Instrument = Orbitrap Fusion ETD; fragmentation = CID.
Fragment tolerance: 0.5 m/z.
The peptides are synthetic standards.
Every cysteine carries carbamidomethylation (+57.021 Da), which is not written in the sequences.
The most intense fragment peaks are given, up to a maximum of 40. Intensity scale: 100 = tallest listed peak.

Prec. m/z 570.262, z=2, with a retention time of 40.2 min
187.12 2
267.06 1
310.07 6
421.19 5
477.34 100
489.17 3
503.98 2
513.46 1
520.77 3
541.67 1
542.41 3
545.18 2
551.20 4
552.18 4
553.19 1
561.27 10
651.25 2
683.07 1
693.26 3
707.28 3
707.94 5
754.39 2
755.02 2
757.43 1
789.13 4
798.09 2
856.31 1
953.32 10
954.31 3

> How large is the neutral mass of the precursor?
In daltons, 1138.509, from (m/z − 1.00728) × 2.

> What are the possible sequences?
VSPYGFFAHD [0.99]

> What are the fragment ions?
y8²⁺ (477.34), y4 (489.17), y9²⁺ (520.77), prec-H2O²⁺ (561.27), b6 (651.25), y6 (693.26), y8 (953.32), y8 M+1 (954.31)

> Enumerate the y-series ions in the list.
y4, y6, y8 and y9.

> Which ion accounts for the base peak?
For m/z 477.34, the assignment is y8²⁺: the last 8 residues (PYGFFAHD), charge 2+.

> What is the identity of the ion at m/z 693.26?
m/z 693.26 is assigned as y6, that is, the last 6 residues (GFFAHD), charge 1+.